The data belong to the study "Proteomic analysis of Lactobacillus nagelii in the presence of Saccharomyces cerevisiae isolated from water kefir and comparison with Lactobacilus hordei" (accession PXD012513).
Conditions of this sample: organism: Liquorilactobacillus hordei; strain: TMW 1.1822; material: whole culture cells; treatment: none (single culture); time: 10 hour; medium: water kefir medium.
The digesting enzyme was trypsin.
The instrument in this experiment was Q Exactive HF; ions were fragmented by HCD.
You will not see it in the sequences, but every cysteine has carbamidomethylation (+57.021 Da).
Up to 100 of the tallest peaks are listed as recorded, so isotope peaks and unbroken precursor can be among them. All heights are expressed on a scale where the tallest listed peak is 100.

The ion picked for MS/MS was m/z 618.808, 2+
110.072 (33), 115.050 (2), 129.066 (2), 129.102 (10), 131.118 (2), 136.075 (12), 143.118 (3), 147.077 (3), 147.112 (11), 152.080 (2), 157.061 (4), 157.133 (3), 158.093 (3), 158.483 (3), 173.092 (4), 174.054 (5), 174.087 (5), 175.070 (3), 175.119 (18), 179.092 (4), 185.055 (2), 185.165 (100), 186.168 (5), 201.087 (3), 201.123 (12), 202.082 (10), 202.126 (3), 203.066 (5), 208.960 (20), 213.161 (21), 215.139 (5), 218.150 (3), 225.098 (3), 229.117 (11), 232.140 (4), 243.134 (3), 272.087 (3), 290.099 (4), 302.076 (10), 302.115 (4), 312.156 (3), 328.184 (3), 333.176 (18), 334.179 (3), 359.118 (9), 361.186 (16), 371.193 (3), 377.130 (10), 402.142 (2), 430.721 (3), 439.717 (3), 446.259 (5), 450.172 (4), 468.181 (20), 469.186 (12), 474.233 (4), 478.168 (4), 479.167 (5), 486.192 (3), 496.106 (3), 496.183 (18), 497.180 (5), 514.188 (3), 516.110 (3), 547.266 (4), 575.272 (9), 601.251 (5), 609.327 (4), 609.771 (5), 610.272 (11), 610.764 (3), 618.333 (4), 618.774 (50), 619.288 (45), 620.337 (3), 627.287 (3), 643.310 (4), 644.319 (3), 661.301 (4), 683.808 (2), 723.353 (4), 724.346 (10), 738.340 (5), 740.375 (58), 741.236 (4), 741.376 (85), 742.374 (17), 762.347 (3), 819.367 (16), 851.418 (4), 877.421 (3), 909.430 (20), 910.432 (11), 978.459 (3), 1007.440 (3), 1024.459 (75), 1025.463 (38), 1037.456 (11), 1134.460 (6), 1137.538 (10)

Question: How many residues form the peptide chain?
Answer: The peptide has 11 residues.

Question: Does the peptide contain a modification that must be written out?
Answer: No, none to report.

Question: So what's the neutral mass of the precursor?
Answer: 1235.601 Da. Working: subtract the proton mass 1.00728 from the m/z, then multiply by 2.

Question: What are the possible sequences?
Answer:
* VIDGQDYLGEK (confidence 99%)

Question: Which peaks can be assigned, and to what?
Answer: y1 (147.112), y3 (333.176), y4 (446.259), y5 (609.327), y6 (724.346), y8 (909.430), y9 (1024.459), y10 (1137.538), b2 (213.161), b3 (328.184), y1-H2O (129.102), y9-NH3 (1007.440), b6-H2O (610.272), a2 (185.165), Y immonium (136.075), a2 iso1 (186.168), y3 iso1 (334.179), y8 iso1 (910.432), y9 iso1 (1025.463)

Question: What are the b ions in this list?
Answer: b2 and b3.